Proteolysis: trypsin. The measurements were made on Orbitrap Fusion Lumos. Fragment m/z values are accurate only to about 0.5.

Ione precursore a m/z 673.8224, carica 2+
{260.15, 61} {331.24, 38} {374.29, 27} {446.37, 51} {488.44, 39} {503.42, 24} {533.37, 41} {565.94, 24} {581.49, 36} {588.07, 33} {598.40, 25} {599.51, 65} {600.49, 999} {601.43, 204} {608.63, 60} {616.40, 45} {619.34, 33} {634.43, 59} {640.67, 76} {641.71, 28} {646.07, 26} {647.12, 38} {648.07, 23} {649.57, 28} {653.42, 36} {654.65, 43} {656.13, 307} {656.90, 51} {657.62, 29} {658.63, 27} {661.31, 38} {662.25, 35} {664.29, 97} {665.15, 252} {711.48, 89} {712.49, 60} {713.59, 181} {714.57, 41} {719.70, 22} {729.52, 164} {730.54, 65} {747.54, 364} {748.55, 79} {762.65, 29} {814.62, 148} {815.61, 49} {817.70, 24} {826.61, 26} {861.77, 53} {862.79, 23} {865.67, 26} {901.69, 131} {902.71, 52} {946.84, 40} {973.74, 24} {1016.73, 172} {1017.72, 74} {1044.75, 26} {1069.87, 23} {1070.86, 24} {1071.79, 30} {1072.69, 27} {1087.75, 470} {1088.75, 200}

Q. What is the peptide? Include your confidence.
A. MQADSTLPEAQR, 99%

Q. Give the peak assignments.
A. 503.42 -> y4, 600.49 -> y5, 713.59 -> y6, 814.62 -> y7, 901.69 -> y8, 1016.73 -> y9, 1087.75 -> y10, 331.24 -> b3, 446.37 -> b4, 533.37 -> b5, 634.43 -> b6, 747.54 -> b7, 973.74 -> b9, 1044.75 -> b10, 616.40 -> b6-H2O, 729.52 -> b7-H2O, 826.61 -> b8-H2O, 665.15 -> prec-H2O++, 601.43 -> y5 isotope, 714.57 -> y6 isotope, 748.55 -> b7 isotope, 815.61 -> y7 isotope, 902.71 -> y8 isotope, 1017.72 -> y9 isotope, 1088.75 -> y10 isotope

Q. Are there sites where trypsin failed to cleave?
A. Missed cleavages: none.

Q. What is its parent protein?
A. Uncharacterized protein (SELMODRAFT_130994, D8T394), residues 133 to 144 (not unique: other genes encoding it, 1).